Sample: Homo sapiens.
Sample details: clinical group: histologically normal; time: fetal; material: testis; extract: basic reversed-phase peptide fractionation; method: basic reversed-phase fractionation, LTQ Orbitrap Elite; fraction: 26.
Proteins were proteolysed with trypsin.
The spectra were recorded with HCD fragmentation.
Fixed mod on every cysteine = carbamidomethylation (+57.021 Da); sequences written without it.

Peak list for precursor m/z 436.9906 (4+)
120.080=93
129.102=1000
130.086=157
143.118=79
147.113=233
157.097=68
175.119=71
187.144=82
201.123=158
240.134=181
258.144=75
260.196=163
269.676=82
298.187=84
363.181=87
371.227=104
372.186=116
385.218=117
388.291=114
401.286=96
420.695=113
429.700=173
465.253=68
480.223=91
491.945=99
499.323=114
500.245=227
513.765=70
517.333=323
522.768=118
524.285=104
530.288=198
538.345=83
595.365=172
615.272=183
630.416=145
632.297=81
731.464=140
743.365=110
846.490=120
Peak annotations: {"a1": 129.102, "y1-NH3": 130.086, "y1": 147.113, "b1": 157.097, "EK-H2O internal": 240.134, "EK internal": 258.144, "y2": 260.196, "IEK internal": 371.227, "DLR internal": 385.218, "y3": 388.291, "y12 3+": 491.945, "y4-H2O": 499.323, "DLRD internal": 500.245, "y4": 517.333, "b4-NH3": 524.285, "y13 3+": 530.288, "y5": 630.416, "y6": 731.464, "y7": 846.490}
Putative peptide: (carb)-LDLRDDKDTIEKLK
Chance of being right: 0.99
Mods: carbamylation on the N-terminus | Chemical formula: C74H129N21O27 | Monoisotopic mass: 1743.9367 Da | Order not shown by the fragments: L3-K7